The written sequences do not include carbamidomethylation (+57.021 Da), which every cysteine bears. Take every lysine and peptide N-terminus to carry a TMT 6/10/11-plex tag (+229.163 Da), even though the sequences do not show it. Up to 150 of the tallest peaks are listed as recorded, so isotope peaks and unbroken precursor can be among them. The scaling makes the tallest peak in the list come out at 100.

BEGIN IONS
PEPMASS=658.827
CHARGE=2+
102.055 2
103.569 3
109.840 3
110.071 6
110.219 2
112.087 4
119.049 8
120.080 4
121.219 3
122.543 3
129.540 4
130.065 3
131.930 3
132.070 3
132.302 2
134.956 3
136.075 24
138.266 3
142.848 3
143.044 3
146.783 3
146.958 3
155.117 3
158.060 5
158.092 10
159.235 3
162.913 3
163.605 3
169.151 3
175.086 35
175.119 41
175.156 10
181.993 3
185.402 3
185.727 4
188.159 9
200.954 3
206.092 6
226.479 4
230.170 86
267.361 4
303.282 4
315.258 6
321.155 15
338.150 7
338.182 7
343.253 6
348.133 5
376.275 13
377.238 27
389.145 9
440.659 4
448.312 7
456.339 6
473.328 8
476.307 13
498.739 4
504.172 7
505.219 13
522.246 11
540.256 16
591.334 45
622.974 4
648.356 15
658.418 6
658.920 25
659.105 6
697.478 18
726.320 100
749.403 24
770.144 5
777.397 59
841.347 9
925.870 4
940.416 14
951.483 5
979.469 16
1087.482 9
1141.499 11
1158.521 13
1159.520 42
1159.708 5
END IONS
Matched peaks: 102.055 [immonium E] | 112.087 [immonium R-17] | 120.080 [immonium F] | 136.075 [immonium Y] | 158.092 [y1-17] | 175.119 [y1] | 230.170 [intact tag] | 321.155 [y2-17] | 338.182 [y2] | 377.238 [b1] | 389.145 [GEW(ox) internal] | 448.312 [a2] | 476.307 [b2] | 504.172 [DGEW(ox) internal] | 522.246 [y3-18] | 540.256 [y3] | 591.334 [b3] | 648.356 [b4] | 726.320 [y5] | 749.403 [a5] | 777.397 [b5] | 841.347 [y6] | 940.416 [y7] | 951.483 [a6] | 979.469 [b6]
Putative peptide: FVDGEW(ox)YR
P(correct): 90%
Formula: C59[13C]4H86N13[15N]O17
Explained intensity: 60%
Bond coverage: 7 of 7
Measured neutral mass: 1315.639 Da

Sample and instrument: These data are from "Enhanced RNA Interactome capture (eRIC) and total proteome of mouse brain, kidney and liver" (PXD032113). Source organism: Mus musculus. Sample details: strain: C57BL/6J; genotype: wild type. The protease used was trypsin. Recorded on Orbitrap Fusion Lumos.